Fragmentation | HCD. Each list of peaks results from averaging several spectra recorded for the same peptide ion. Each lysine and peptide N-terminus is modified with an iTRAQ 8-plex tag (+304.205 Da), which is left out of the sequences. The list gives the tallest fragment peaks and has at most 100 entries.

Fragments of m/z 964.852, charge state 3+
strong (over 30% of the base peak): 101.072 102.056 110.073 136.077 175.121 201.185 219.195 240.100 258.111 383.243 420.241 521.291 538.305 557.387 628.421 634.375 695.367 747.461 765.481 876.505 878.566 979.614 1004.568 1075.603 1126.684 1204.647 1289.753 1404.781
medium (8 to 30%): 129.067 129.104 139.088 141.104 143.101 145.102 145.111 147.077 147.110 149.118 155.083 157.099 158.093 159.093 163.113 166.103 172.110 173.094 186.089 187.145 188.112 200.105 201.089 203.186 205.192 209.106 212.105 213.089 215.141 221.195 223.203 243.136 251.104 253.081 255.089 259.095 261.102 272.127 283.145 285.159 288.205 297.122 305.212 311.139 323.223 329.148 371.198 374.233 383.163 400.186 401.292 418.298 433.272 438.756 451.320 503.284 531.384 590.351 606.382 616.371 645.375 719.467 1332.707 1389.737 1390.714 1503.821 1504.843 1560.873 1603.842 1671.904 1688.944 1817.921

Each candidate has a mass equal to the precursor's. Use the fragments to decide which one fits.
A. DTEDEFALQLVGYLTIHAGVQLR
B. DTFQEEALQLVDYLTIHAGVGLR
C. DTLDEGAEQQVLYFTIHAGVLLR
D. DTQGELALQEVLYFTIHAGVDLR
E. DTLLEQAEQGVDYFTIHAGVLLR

Answer: E
Matches (b and y ions) = 4 for A, 4 for B, 16 for C, 7 for D and 27 for E.

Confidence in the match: 99%
Peaks accounted for:
  101.072 immonium Q
  102.056 immonium E
  110.073 immonium H
  129.067 int(AG)
  129.104 int(GV-CO)
  136.077 immonium Y
  157.099 int(GV)
  158.093 y1-NH3
  172.110 int(QA-CO)
  173.094 int(AE-CO)
  175.121 y1
  186.089 int(QG)
  187.145 int(TL-CO)
  200.105 int(QA)
  201.089 int(AE)
  209.106 int(HA)
  215.141 int(TL)
  240.100 int(EQ-H2O)
  243.136 int(LE)
  258.111 int(EQ)
  272.127 int(GVD)
  283.145 int(YF-CO)
  285.159 int(QGV)
  288.205 y2
  305.212 cleaved tag
  311.139 int(YF)
  329.148 int(EQA)
  371.198 int(LEQ)
  383.243 y7(2+)
  400.186 int(QGVD)
  401.292 y3
  420.241 b1
  503.284 b2-H2O
  521.291 b2
  557.387 y5
  606.382 a3
  616.371 b3-H2O
  628.421 y6
  634.375 b3
  645.375 y11(2+)
  719.467 a4
  747.461 b4
  765.481 y7
  876.505 b5
  878.566 y8
  979.614 y9
  1004.568 b6
  1075.603 b7
  1126.684 y10
  1204.647 b8
  1289.753 y11
  1332.707 b9
  1389.737 b10
  1404.781 y12
  1503.821 y13
  1504.843 y13 iso1
  1560.873 y14
  1603.842 b12
  1671.904 y15-NH3
  1688.944 y15